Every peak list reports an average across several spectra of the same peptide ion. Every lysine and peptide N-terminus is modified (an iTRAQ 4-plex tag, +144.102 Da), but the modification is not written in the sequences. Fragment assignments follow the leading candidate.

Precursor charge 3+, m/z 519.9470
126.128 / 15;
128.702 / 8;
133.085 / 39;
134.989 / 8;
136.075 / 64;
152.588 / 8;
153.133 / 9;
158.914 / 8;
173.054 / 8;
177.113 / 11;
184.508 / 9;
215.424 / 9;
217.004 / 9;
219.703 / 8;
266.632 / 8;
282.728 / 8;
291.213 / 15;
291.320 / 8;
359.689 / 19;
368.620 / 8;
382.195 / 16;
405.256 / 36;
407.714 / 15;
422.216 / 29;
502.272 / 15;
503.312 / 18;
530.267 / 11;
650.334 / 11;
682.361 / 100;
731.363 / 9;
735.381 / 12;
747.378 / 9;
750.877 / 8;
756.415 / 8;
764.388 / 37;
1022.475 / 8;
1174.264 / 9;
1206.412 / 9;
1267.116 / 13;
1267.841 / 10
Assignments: 136.075 [immonium Y] | 291.213 [y1+] | 405.256 [y2+] | 422.216 [b2+] | 502.272 [y3-NH3+] | 682.361 [y4+] | 1022.475 [b7-NH3+]
Peptide candidates:
1. YNINNIYNNK - 90%
Formula: C64[13C]6H108N18[15N]2O20 | Calculated mass: 1556.8191 Da | Matched intensity: 40% | Order taken from the database: Y1-N2, I3-I6, Y7-N8

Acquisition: Organism: Plasmodium falciparum. Fragmentation technique: HCD.